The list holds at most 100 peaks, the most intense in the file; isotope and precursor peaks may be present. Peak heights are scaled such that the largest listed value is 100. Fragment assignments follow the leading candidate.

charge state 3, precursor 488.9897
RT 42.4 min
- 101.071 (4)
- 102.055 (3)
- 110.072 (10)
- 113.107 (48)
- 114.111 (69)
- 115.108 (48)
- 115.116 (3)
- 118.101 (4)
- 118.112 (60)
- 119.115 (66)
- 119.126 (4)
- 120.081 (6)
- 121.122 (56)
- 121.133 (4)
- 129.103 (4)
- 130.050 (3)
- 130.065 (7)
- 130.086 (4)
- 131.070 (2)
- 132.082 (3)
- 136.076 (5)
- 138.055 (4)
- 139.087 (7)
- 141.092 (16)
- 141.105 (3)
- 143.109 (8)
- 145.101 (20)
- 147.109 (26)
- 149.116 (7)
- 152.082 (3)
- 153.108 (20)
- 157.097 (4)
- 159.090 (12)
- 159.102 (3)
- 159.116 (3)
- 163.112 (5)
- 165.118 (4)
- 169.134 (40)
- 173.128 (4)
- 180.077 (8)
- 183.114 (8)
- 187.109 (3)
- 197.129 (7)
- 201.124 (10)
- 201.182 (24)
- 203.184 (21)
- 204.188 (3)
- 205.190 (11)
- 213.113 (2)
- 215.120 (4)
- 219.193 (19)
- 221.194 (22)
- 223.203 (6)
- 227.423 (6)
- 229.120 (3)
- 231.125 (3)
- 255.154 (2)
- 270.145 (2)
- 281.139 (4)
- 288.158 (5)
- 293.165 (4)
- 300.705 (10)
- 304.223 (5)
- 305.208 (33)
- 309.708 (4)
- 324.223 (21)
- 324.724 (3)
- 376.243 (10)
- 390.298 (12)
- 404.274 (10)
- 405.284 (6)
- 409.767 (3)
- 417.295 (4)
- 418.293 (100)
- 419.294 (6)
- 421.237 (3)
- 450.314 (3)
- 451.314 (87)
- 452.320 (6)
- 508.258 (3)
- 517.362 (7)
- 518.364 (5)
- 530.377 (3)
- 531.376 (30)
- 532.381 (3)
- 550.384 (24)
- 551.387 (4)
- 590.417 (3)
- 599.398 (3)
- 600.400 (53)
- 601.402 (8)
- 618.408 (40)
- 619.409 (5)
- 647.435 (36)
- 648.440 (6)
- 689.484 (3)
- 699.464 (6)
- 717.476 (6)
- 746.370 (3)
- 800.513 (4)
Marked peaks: 418.29 is b1 | 451.31 is y1 | 114.11 is reporter ion | 119.12 is reporter ion | 118.11 is reporter ion | 121.12 is reporter ion | 600.40 is b3-H2O | 113.11 is reporter ion | 115.11 is reporter ion | 169.13 is int(PV-CO) | 618.41 is b3 | 647.44 is y3 | 305.21 is cleaved tag | 531.38 is b2 | 550.38 is y2 | 324.22 is y3++ | 390.30 is a1 | 201.12 is int(IS) | 601.40 is b3-H2O 13C | 183.11 is int(IS-H2O) | 197.13 is int(PV) | 419.29 is b1 13C | 452.32 is y1 13C | 717.48 is b4 | 699.46 is b4-H2O | 648.44 is y3 13C | 619.41 is b3 13C | 118.10 is reporter ion | 551.39 is y2 13C | 173.13 is int(IS-CO) | 800.51 is b5-H2O | 590.42 is a3 | 689.48 is a4 | 324.72 is y3++ 13C | 532.38 is b2 13C | 115.12 is reporter ion
Match: [+304.2054]-IISVTPVK[+304.2054]
Confidence: confident, 99%
Close rivals: nothing close
Share of listed intensity explained: 68%
Cleavages seen: 7 of 7
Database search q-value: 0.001
Residues the ladder does not order: none

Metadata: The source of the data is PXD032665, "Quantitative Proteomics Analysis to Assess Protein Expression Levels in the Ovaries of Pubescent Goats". Sample organism: Capra hircus. Sample conditions: strain: Anhui white goat; material: ovary; itraq mix: prepubertal and pubertal ovaries. Proteolytic enzyme: trypsin. The peptides were measured on Q Exactive HF.